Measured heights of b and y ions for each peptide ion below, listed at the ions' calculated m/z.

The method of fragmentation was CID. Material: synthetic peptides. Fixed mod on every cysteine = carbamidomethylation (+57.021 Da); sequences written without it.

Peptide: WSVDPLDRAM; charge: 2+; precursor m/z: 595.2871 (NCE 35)
221.095 / 2 (y(2))
274.119 / 17 (b(2))
351.684 / 9 (y(6)++)
373.187 / 5 (b(3))
377.197 / 11 (y(3))
409.197 / 3 (y(7)++)
458.731 / 8 (y(8)++)
485.243 / 5 (b(8)++)
488.214 / 50 (b(4))
492.223 / 12 (y(4))
502.247 / 6 (y(9)++)
520.762 / 17 (b(9)++)
585.267 / 19 (b(5))
605.308 / 3 (y(5))
698.351 / 3 (b(6))
702.360 / 100 (y(6))
813.378 / 6 (b(7))
817.387 / 56 (y(7))
916.456 / 34 (y(8))
969.479 / 3 (b(8))
1003.488 / 8 (y(9))
1040.516 / 5 (b(9))

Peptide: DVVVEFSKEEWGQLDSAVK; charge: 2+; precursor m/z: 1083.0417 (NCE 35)
314.171 / 6 (b(3))
317.218 / 2 (y(3))
404.250 / 30 (y(4))
413.239 / 8 (b(4))
502.264 / 2 (y(9)++)
519.277 / 14 (y(5))
542.282 / 14 (b(5))
631.307 / 1 (y(11)++)
632.361 / 18 (y(6))
674.825 / 2 (b(11)++)
689.350 / 16 (b(6))
695.354 / 5 (y(12)++)
703.335 / 2 (b(12)++)
738.870 / 7 (y(13)++)
760.420 / 9 (y(7))
767.365 / 4 (b(13)++)
776.383 / 15 (b(7))
812.404 / 25 (y(14)++)
817.441 / 79 (y(8))
823.907 / 9 (b(14)++)
876.926 / 15 (y(15)++)
881.420 / 2 (b(15)++)
904.477 / 8 (b(8))
924.936 / 6 (b(16)++)
926.460 / 46 (y(16)++)
960.455 / 6 (b(17)++)
975.994 / 45 (y(17)++)
1003.521 / 81 (y(9))
1009.989 / 8 (b(18)++)
1025.528 / 46 (y(18)++)
1033.520 / 34 (b(9))
1132.563 / 56 (y(10))
1162.563 / 57 (b(10))
1261.606 / 100 (y(11))
1348.642 / 34 (b(11))
1389.701 / 41 (y(12))
1405.663 / 8 (b(12))
1476.733 / 68 (y(13))
1533.722 / 15 (b(13))
1623.801 / 42 (y(14))
1646.806 / 11 (b(14))
1752.844 / 27 (y(15))
1761.833 / 48 (b(15))
1848.865 / 3 (b(16))
1851.912 / 9 (y(16))
1919.902 / 6 (b(17))

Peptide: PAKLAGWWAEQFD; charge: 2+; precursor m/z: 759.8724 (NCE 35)
281.113 / 10 (y(2))
297.192 / 9 (b(3))
409.172 / 9 (y(3))
410.276 / 10 (b(4))
455.750 / 1 (b(8)++)
481.313 / 20 (b(5))
538.214 / 20 (y(4))
609.251 / 11 (y(5))
619.819 / 29 (b(11)++)
675.828 / 5 (y(11)++)
693.354 / 33 (b(12)++)
711.346 / 6 (y(12)++)
724.414 / 100 (b(7))
795.331 / 44 (y(6))
910.493 / 46 (b(8))
981.410 / 74 (y(7))
1038.432 / 45 (y(8))
1109.469 / 9 (y(9))
1110.573 / 39 (b(10))
1222.553 / 10 (y(10))
1238.632 / 22 (b(11))
1350.648 / 6 (y(11))
1421.685 / 1 (y(12))

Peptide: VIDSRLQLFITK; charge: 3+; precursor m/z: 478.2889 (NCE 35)
213.160 / 5 (b(2))
553.340 / 3 (y(9)++)
610.854 / 100 (y(10)++)
667.396 / 6 (y(11)++)

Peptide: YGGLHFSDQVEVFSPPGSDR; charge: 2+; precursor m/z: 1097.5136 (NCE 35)
377.178 / 1 (y(3))
434.199 / 4 (y(4))
528.257 / 12 (b(5))
531.252 / 19 (y(5))
545.762 / 2 (y(10)++)
595.296 / 5 (y(11)++)
617.280 / 6 (b(11)++)
628.305 / 100 (y(6))
666.815 / 4 (b(12)++)
675.325 / 25 (b(6))
715.337 / 63 (y(7))
716.839 / 4 (y(13)++)
740.349 / 6 (b(13)++)
760.355 / 2 (y(14)++)
762.357 / 10 (b(7))
783.865 / 5 (b(14)++)
832.391 / 5 (b(15)++)
833.889 / 6 (y(15)++)
862.405 / 70 (y(8))
877.384 / 40 (b(8))
902.418 / 26 (y(16)++)
909.428 / 4 (b(17)++)
952.944 / 4 (b(18)++)
958.961 / 5 (y(17)++)
961.474 / 41 (y(9))
987.471 / 18 (y(18)++)
1005.442 / 20 (b(9))
1010.458 / 12 (b(19)++)
1015.982 / 9 (y(19)++)
1090.516 / 12 (y(10))
1104.511 / 10 (b(10))
1189.585 / 12 (y(11))
1233.553 / 47 (b(11))
1317.643 / 33 (y(12))
1332.622 / 46 (b(12))
1432.670 / 20 (y(13))
1479.690 / 69 (b(13))
1519.702 / 40 (y(14))
1566.722 / 84 (b(14))
1663.775 / 2 (b(15))
1666.771 / 36 (y(15))
1760.828 / 3 (b(16))
1803.830 / 7 (y(16))
1904.881 / 2 (b(18))

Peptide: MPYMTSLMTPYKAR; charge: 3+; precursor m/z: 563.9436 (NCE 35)
175.119 / 1 (y(1))
229.101 / 3 (b(2))
317.687 / 9 (y(5)++)
368.211 / 4 (y(6)++)
374.251 / 2 (y(3))
392.164 / 6 (b(3))
433.731 / 5 (y(7)++)
490.273 / 4 (y(8)++)
523.204 / 4 (b(4))
533.789 / 7 (y(9)++)
537.314 / 6 (y(4))
584.313 / 17 (y(10)++)
624.252 / 3 (b(5))
634.367 / 15 (y(5))
649.833 / 41 (y(11)++)
711.284 / 1 (b(6))
722.837 / 5 (b(12)++)
731.365 / 42 (y(12)++)
735.415 / 4 (y(6))
758.356 / 1 (b(13)++)
779.891 / 100 (y(13)++)
824.368 / 4 (b(7))
866.455 / 2 (y(7))
955.409 / 2 (b(8))
979.539 / 1 (y(8))

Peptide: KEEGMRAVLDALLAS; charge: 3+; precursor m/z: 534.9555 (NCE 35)
177.087 / 2 (y(2))
600.806 / 2 (b(11)++)
657.348 / 17 (b(12)++)
713.890 / 100 (b(13)++)
749.408 / 27 (b(14)++)